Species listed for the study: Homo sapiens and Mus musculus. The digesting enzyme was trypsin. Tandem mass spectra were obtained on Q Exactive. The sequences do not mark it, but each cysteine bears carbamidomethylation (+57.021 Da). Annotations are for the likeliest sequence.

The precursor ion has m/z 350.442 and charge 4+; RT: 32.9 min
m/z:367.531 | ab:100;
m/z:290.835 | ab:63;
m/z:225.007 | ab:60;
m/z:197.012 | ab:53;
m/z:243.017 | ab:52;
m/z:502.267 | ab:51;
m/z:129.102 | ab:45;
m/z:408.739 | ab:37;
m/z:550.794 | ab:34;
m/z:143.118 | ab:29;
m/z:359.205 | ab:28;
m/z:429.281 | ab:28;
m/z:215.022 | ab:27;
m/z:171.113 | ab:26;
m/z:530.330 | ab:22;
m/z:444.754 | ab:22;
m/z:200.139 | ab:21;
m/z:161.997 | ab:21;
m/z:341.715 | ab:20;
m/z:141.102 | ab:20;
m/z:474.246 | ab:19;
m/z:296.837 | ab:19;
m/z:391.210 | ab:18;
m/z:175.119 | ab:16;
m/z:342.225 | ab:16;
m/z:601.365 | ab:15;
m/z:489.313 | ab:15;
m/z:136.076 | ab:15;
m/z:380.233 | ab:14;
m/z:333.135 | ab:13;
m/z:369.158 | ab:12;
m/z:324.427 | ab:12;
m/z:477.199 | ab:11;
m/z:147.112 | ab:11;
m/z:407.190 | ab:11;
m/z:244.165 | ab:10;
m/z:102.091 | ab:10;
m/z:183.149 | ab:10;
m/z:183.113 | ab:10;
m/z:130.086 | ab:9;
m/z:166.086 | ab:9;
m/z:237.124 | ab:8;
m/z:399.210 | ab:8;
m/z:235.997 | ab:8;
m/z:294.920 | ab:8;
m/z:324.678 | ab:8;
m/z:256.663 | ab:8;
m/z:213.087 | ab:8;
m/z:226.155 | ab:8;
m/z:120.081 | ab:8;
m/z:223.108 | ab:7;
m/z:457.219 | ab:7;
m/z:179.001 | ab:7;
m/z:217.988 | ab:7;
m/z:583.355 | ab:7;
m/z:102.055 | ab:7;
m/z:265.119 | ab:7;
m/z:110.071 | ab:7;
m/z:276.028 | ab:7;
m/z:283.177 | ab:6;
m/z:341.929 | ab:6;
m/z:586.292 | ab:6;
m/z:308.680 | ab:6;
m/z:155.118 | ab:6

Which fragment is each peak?
175.119: y1
380.233: y6++
444.754: y7++
296.837: y7+++
502.267: y8++
550.794: y9++
367.531: y9+++
391.210: y10+++
200.139: a2
102.055: immonium E

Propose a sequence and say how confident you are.
NLAPDEKRSNVR, probability 99%

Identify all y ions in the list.
y1, y6, y7, y8, y9 and y10.